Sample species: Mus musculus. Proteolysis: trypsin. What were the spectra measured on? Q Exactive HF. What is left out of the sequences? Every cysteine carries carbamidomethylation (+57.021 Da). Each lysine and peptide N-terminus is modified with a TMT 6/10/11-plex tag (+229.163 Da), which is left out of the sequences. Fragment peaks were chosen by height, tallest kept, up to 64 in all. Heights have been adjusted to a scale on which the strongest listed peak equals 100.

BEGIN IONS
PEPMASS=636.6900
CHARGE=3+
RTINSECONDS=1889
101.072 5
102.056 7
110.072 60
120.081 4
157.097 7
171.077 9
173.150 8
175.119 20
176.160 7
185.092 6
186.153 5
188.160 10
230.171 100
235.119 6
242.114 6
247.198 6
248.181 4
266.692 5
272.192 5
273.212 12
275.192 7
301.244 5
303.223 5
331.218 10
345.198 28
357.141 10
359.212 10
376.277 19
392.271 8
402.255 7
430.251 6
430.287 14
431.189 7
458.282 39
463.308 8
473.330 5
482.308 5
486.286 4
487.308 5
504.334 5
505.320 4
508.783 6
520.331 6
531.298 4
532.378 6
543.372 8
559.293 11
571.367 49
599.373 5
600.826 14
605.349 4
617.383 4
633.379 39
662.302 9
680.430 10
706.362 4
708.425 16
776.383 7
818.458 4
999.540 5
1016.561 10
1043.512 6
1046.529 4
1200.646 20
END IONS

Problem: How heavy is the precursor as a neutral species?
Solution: With 1.00728 as the proton mass, (m/z − 1.00728) × 3 = 1907.048 Da.

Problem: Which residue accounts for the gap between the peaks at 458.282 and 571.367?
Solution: Delta = 113.085; match: leucine or isoleucine (L/I) (residue mass 113.084).

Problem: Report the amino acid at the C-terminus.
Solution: R = arginine.

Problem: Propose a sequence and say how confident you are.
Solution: DLLHPSPEEEKR (probable)

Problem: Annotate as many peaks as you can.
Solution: 230.171 (whole tag); 110.072 (immonium H); 571.367 (b3); 458.282 (b2); 345.198 (b1); 1200.646 (y8); 175.119 (y1); 708.425 (b4); 600.826 (y8^2); 430.287 (a2); 1016.561 (y6); 331.218 (y3^2); 680.430 (a4); 543.372 (a3); 157.097 (int. PS-CO); 102.056 (immonium E); 235.119 (int. HP); 185.092 (int. PS); 508.783 (y6^2); 532.378 (y2); 266.692 (y2^2); 487.308 (int. EK); 999.540 (y6-NH3)